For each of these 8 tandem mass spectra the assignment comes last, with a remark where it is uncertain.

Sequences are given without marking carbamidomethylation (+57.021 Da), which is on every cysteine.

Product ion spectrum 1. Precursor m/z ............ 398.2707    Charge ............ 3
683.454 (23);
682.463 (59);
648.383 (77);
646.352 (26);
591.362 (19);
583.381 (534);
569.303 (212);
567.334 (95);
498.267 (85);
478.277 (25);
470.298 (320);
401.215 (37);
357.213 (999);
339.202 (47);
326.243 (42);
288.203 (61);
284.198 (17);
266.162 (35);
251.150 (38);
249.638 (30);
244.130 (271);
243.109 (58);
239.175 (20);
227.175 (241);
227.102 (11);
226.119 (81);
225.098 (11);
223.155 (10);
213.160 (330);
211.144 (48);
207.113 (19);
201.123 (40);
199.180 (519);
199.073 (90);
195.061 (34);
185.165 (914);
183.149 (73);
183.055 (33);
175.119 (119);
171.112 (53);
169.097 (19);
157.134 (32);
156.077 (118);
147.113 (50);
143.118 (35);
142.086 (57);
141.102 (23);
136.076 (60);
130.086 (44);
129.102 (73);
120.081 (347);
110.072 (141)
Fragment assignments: none
Candidate sequences: not identified

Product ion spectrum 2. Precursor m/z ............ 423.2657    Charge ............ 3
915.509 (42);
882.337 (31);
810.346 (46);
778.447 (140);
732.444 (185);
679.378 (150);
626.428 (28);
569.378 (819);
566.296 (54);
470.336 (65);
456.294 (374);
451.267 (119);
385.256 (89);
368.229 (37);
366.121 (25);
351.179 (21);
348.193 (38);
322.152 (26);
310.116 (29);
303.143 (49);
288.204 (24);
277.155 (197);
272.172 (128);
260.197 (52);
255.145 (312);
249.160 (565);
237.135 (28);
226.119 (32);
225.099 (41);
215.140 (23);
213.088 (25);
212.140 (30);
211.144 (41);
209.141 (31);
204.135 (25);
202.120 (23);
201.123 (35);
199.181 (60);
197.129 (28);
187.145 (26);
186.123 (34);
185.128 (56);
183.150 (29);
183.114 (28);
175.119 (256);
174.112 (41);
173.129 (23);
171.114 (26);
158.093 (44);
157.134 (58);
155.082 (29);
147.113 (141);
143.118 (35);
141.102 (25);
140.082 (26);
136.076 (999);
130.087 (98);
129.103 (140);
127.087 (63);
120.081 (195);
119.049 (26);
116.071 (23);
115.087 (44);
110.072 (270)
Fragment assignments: none
Candidate sequences: unassigned

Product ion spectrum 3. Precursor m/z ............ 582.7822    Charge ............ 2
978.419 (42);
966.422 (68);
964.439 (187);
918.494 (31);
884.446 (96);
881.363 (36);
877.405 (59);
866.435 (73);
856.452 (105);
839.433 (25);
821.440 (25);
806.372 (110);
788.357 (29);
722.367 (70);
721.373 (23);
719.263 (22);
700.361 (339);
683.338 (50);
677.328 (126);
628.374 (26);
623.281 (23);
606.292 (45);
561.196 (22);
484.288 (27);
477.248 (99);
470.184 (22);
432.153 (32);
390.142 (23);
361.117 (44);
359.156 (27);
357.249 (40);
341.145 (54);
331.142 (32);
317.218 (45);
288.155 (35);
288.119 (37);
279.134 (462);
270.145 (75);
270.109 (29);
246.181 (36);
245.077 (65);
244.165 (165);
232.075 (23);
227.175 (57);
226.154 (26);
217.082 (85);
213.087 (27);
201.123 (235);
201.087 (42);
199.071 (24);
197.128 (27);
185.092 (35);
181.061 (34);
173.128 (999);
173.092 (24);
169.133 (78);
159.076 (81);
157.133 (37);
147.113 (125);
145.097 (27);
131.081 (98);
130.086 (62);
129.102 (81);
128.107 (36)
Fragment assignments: none
Candidate sequences: unassigned

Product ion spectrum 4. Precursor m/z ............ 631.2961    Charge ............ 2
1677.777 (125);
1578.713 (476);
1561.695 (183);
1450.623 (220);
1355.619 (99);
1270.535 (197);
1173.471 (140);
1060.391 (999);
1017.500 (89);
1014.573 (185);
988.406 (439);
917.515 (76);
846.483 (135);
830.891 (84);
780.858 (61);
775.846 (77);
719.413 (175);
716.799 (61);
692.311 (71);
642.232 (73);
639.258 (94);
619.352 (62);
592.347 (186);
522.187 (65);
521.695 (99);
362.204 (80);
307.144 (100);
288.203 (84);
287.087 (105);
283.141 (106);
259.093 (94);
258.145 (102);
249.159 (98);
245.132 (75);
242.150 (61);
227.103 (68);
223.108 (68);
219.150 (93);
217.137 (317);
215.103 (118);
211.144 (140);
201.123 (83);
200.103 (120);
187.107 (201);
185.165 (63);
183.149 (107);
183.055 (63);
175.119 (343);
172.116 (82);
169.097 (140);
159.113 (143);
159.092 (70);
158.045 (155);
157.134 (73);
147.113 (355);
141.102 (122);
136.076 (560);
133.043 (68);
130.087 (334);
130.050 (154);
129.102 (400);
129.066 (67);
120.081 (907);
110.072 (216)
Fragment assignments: none
Candidate sequences: unassigned

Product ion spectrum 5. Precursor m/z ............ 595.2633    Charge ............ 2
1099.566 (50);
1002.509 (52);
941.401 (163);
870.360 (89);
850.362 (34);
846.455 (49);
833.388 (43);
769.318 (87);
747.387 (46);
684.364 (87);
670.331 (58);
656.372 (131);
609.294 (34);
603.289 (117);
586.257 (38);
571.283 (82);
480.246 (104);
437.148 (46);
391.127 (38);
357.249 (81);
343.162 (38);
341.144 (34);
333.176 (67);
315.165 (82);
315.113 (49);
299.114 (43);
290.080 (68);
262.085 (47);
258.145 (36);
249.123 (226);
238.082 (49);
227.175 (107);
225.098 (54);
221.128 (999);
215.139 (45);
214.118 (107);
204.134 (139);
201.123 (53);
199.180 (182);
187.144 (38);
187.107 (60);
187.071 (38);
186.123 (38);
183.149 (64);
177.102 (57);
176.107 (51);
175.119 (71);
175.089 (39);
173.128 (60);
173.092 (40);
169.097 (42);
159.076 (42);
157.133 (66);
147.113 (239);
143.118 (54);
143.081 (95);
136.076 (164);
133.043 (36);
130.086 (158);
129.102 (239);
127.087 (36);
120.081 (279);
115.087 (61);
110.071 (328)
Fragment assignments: none
Candidate sequences: no peptide assigned

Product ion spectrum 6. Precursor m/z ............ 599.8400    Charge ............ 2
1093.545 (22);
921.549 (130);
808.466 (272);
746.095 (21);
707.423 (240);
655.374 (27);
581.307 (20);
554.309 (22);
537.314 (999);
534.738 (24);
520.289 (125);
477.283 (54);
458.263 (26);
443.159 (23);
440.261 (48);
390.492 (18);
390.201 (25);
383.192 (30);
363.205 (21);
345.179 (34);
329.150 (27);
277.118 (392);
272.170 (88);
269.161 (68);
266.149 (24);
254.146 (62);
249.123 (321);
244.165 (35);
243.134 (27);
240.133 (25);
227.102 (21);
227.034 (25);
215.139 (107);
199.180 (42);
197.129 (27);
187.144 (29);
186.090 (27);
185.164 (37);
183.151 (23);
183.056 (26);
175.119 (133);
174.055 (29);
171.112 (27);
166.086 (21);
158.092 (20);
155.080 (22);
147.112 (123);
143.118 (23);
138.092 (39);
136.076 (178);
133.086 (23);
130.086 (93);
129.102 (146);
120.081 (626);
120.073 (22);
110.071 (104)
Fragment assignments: none
Candidate sequences: not identified

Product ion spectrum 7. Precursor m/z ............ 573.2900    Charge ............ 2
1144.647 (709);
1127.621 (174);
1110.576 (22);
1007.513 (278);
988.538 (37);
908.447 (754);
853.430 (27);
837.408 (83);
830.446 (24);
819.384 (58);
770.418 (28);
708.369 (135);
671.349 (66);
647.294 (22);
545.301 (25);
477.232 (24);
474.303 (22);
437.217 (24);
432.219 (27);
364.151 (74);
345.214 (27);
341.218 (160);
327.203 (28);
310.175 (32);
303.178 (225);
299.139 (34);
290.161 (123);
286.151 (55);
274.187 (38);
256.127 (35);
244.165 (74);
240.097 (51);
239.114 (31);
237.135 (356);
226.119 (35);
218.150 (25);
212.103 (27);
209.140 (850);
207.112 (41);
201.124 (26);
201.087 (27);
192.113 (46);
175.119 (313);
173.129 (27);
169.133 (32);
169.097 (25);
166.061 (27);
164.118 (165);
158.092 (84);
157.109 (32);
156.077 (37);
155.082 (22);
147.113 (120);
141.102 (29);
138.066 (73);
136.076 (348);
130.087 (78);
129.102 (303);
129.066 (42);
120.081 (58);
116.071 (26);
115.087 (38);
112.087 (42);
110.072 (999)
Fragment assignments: none
Candidate sequences: unknown

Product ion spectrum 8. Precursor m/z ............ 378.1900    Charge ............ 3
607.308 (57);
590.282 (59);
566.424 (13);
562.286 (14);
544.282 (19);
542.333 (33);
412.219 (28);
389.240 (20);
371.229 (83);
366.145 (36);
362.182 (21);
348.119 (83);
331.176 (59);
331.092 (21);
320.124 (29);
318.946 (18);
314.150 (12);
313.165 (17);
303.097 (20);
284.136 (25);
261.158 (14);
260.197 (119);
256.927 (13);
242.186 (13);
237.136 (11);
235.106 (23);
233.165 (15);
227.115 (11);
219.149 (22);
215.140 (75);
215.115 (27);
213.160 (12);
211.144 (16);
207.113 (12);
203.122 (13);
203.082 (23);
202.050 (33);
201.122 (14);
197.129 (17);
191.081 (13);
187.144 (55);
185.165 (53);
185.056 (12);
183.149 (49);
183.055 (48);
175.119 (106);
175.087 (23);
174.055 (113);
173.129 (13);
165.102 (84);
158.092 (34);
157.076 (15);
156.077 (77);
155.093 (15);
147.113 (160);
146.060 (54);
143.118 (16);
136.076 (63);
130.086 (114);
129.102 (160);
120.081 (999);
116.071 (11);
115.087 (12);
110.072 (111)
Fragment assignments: none
Candidate sequences: none found

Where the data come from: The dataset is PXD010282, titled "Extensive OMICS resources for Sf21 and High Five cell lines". The study's record names Spodoptera frugiperda and Trichoplusia ni. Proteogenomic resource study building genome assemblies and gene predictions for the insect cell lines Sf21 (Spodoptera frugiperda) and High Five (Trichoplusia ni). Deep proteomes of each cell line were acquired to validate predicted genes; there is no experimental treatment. Digestion: trypsin. Processing: isotope clusters collapsed and converted to charge 1; other peaks left as measured.